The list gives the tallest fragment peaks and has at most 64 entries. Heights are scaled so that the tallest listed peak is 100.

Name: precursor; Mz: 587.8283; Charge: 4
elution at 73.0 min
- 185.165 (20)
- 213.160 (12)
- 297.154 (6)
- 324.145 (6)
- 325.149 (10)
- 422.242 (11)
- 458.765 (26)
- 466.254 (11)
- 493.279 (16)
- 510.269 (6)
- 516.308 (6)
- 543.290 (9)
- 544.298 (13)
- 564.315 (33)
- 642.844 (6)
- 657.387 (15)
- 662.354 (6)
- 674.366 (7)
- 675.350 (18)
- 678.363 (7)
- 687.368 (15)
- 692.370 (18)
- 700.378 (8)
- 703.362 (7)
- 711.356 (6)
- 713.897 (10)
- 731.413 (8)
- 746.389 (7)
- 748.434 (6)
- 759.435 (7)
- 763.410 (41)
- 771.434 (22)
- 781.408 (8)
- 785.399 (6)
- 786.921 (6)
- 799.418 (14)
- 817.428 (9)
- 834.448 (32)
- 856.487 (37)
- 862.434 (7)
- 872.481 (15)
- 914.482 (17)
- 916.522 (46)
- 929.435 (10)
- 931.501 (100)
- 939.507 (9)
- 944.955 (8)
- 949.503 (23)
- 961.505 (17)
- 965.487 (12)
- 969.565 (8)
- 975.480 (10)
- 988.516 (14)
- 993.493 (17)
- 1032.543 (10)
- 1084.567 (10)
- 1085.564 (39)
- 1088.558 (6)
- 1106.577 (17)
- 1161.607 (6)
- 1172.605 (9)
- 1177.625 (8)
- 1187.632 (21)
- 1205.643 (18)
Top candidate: VIVLGHHLGKDFTPAAQAAFQK, 0.90
Monoisotopic mass: 2347.2801 Da | Precursor error: +1.7 ppm | Share of listed intensity explained: 39% | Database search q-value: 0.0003 | Cleavage: one end was not made by the enzyme | Residues whose order the peaks leave open: V1-I2, V3-F12, F20-K22
Peak labels: a2 185.165, b2 213.160, y3 422.242, y9^2 466.254, y4 493.279, int(PAAQAA) 510.269, y5 564.315, y6-NH3 675.350, y6 692.370, y13-NH3^2 703.362, y7-NH3 746.389, y7 763.410, y8-NH3 817.428, y8 834.448, y9-NH3 914.482, y9 931.501, y10 1032.543, y11-H2O 1161.607

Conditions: Sampled organism(s): Mus musculus. Recorded for this sample: strain: CBB6F1; material: mandible (dentary); genotype: wild type; treatment: post-mortem at 21 °C; time: 24 h post-mortem. The digesting enzyme was trypsin. Source instrument: Q Exactive.